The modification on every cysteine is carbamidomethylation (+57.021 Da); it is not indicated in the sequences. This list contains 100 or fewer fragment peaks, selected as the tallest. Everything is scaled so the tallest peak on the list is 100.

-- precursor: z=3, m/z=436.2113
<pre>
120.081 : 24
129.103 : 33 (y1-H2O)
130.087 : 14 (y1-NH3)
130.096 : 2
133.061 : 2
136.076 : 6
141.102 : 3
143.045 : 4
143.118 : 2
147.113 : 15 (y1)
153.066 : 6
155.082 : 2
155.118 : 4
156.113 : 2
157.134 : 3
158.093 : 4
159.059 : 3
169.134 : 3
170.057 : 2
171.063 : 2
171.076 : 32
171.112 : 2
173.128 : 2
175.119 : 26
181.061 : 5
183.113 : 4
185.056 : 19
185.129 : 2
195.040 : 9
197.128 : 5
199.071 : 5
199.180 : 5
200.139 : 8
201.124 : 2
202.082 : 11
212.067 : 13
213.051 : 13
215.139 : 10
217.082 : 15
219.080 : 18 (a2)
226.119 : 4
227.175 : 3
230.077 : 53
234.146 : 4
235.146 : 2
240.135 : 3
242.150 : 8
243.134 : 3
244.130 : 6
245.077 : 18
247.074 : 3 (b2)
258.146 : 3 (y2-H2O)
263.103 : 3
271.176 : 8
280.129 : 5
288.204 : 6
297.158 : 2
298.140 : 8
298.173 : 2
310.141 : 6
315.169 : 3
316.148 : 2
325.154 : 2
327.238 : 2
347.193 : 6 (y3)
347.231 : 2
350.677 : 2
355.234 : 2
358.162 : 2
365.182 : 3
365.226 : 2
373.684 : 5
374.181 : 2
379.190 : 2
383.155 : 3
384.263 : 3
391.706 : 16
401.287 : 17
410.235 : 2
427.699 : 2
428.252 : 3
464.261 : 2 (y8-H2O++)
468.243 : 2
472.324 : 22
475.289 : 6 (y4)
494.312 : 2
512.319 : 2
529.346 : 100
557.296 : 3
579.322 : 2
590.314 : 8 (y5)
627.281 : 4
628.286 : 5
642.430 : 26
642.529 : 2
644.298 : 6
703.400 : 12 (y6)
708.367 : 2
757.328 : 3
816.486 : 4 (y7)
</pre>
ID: DMDEILDKAEK [90%]
Formula: C54H91N13O22S
Theoretical neutral mass: 1305.6122 Da
Share of listed intensity explained: 16%
Backbone bonds with an ion: 7 of 10
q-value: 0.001
Neutral mass: 1305.612 Da
Order taken from the database: D1-M2, D3-E4, A9-E10

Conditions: Conditions of this sample: organism: Clostridium kluyveri-dominated enrichment culture; material: cell pellet; medium: mineral medium. Proteins were proteolysed with trypsin. Acquisition details: instrument Q Exactive, fragmentation HCD.